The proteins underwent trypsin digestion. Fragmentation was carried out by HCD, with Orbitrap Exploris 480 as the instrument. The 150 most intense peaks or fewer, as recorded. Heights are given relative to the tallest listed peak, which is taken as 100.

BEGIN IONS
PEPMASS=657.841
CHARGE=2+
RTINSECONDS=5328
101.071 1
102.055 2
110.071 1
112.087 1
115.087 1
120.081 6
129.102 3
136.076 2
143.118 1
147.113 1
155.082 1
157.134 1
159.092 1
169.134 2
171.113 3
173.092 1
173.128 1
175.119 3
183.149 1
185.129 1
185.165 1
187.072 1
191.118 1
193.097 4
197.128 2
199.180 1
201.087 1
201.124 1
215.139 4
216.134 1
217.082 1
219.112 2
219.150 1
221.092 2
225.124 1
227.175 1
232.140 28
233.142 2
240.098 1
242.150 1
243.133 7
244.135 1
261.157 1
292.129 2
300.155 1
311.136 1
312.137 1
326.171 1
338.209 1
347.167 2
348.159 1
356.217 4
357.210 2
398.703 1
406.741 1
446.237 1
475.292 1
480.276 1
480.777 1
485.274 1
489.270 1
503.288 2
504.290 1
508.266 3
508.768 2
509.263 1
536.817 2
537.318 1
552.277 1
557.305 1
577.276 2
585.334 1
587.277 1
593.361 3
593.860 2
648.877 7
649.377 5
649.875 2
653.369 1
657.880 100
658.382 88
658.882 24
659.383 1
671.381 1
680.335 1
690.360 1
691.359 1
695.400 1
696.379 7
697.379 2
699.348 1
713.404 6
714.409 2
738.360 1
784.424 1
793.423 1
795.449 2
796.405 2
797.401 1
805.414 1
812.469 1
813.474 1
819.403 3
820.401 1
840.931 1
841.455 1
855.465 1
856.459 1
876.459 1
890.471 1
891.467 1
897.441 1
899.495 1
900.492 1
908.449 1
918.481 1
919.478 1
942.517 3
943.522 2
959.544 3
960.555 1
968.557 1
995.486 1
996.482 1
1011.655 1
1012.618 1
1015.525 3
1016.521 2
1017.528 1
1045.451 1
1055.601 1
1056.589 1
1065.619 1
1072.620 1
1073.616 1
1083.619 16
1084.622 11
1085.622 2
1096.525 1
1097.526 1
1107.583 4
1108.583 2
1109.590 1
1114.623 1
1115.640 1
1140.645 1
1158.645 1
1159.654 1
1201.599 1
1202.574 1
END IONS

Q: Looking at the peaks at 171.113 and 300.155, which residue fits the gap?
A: The gap comes to 129.042. The residue that fits is glutamate (E), residue mass 129.043.

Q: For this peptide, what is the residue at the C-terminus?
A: That is arginine (R).

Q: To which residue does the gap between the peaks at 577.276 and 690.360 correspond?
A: The residue mass of leucine or isoleucine (L/I) is 113.084, which matches the gap of 113.084.

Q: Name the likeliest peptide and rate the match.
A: IGEPVEIMVN(+0.98)GR
Reliability: 99%

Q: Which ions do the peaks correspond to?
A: y_1+ +R at 175.12 | y_2+ +G at 232.14 | y_3+ +N(+0.98) at 347.17 | y_4+ +V at 446.24 | y_5+ +M at 577.28 | y_6+ +I at 690.36 | y_7+ +E at 819.40 | y_9+ +PV at 1015.53 | y_9++ at 508.27 | y_11+ +GE at 1201.60 | b_2+ +IG at 171.11 | b_3+ +E at 300.16 | a_2+ at 143.12 | internal EPV at 326.17 | E immonium at 102.06 | R-NH3 immonium at 112.09 | y_2+ 13C at 233.14 | y_9++ 13C at 508.77 | y_6+ 13C at 691.36 | y_7+ 13C at 820.40 | y_9+ 13C at 1016.52 | y_9+ 13C2 at 1017.53

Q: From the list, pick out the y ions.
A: y1, y2, y3, y4, y5, y6, y7, y9 and y11.

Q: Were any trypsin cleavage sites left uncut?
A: No.